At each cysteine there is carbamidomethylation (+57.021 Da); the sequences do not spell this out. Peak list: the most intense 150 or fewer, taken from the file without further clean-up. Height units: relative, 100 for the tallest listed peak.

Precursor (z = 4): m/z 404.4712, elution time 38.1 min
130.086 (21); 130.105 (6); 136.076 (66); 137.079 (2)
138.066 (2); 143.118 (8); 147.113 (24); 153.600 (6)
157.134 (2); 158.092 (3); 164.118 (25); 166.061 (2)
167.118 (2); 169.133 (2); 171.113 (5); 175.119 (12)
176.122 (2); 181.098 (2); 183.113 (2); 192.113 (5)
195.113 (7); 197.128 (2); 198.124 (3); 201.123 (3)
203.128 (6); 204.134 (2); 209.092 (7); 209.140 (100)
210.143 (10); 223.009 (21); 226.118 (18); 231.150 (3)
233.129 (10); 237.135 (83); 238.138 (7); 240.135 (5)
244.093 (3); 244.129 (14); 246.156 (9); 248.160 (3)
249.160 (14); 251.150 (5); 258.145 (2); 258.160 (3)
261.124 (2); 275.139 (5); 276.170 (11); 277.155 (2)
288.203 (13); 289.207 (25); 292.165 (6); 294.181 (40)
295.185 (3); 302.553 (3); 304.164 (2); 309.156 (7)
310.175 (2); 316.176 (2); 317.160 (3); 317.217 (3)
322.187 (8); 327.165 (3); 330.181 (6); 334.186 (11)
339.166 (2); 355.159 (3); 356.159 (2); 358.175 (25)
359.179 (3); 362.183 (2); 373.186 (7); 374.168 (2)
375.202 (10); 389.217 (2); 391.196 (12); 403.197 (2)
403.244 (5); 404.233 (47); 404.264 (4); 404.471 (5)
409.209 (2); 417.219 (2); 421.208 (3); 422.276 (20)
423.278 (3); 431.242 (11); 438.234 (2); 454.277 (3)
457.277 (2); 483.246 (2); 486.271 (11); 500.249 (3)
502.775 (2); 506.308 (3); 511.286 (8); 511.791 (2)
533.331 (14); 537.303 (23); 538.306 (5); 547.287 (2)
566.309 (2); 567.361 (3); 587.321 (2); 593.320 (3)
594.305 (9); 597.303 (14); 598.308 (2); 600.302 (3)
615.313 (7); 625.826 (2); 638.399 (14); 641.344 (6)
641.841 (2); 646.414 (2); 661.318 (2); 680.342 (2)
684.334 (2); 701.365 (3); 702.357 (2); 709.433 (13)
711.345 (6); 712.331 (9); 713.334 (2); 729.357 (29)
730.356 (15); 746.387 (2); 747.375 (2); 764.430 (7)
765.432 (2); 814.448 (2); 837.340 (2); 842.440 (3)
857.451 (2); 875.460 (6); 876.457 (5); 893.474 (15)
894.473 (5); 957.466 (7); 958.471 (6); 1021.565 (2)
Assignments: 147.113 [y1 +K]; 294.181 [y2 +F]; 422.276 [y3 +K]; 537.303 [y4 +D]; 764.430 [y6 +NI]; 893.474 [y7 +E]; 1021.565 [y8 +K]; 511.286 [y8^2+]; 641.344 [y10^2+ +PY]; 237.135 [b2 +HV]; 334.186 [b3 +P]; 431.242 [b4 +P]; 594.305 [b5 +Y]; 483.246 [b8^2+ +KEN]; 597.303 [b10^2+ +ID]; 130.086 [y1-NH3]; 276.170 [y2-H2O]; 277.155 [y2-NH3]; 404.264 [y3-H2O]; 203.128 [y3-NH3^2+]; 875.460 [y7-H2O]; 438.234 [y7-H2O^2+]; 502.775 [y8-NH3^2+]; 316.176 [b3-H2O]; 417.219 [b7-H2O^2+]; 209.140 [a2]; 403.244 [a4]; 566.309 [a5]; 404.471 [prec^4+]; 167.118 [int PP-CO]; 169.133 [int VP-CO]; 195.113 [int PP]; 197.128 [int VP]; 233.129 [int PY-CO]; 240.135 [int KE-H2O]; 244.093 [int EN]; 244.129 [int DK]; 258.145 [int KE]; 261.124 [int PY]; 292.165 [int YK]; 358.175 [int PPY]; 389.217 [int PYK]; 391.196 [int DKF]; 403.197 [int YKE-H2O]; 421.208 [int YKE]; 486.271 [int PPYK]; 615.313 [int PPYKE]; 729.357 [int PPYKEN]; 136.076 [imm. Y]; 137.079 [imm. Y iso1]; 210.143 [a2 iso1]; 238.138 [b2 iso1]; 295.185 [y2 iso1]; 359.179 [int PPY iso1]; 423.278 [y3 iso1]; 511.791 [y8^2+ iso1]; 538.306 [y4 iso1]; 641.841 [y10^2+ iso1]; 730.356 [int PPYKEN iso1]; 765.432 [y6 iso1]; 876.457 [y7-H2O iso1]; 894.473 [y7 iso1]
Shortlist:
1) HVPPYKENIDKFK: almost certain, 99%
Modifications: none
Formula: C76H115N19O20
Share of listed intensity explained: 62%
Backbone bonds with an ion: 11 of 12
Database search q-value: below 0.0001
Residues the ladder does not order: H1-V2

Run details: The sample analysed here came from Cajanus cajan. The proteins underwent trypsin digestion. The spectra were recorded on Q Exactive HF.